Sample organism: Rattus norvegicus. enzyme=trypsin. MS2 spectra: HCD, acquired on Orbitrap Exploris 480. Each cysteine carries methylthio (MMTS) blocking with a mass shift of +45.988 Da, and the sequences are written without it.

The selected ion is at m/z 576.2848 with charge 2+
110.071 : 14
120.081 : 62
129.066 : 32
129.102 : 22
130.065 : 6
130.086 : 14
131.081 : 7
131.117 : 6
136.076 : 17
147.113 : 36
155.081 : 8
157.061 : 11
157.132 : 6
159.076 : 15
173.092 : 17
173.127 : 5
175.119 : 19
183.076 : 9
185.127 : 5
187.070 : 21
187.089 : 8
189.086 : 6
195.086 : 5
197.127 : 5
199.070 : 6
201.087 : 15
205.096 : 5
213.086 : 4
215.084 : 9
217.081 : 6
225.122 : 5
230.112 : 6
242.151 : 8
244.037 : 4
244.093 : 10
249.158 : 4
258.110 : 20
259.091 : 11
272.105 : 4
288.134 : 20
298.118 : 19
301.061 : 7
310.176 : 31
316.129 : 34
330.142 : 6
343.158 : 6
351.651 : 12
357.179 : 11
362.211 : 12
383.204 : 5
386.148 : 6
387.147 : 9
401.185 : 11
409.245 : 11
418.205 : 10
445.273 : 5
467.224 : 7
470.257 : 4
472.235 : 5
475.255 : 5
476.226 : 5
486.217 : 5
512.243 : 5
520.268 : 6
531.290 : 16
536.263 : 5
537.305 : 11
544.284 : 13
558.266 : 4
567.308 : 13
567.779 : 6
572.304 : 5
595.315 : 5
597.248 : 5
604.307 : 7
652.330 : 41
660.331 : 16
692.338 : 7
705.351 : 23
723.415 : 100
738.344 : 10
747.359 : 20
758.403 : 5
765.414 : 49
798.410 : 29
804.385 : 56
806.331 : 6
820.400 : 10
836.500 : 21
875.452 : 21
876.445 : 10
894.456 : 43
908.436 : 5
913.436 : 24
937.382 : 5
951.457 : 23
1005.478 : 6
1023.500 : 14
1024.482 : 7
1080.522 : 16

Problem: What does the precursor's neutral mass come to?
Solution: The neutral mass is 1150.555 Da, from (m/z − 1.00728) × 2.

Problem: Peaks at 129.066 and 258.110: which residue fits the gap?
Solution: Observed 129.044, residue mass 129.043, matched to glutamate (E).

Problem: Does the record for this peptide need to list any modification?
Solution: No reportable modification.

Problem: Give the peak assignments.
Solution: 147.113 [y1 +K] | 310.176 [y2 +Y] | 409.245 [y3 +V] | 537.305 [y4 +Q] | 652.330 [y5 +D] | 765.414 [y6 +L] | 894.456 [y7 +E] | 1023.500 [y8 +E] | 1080.522 [y9 +G] | 129.066 [b2 +AG] | 258.110 [b3 +E] | 387.147 [b4 +E] | 129.102 [y1-H2O] | 130.086 [y1-NH3] | 876.445 [y7-H2O] | 597.248 [b6-H2O] | 230.112 [a3] | 357.179 [internal-LDQ] | 486.217 [internal-ELDQ] | 136.076 [immonium Y]

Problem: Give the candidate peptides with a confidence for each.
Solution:
* AGEELDQVYK, 0.99

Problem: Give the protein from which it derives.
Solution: Carotenoid-cleaving dioxygenase, mitochondrial (Bco2, A3KN98), residues 345 to 354 (other genes whose proteins hold it: 2).

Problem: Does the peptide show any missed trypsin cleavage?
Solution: None present.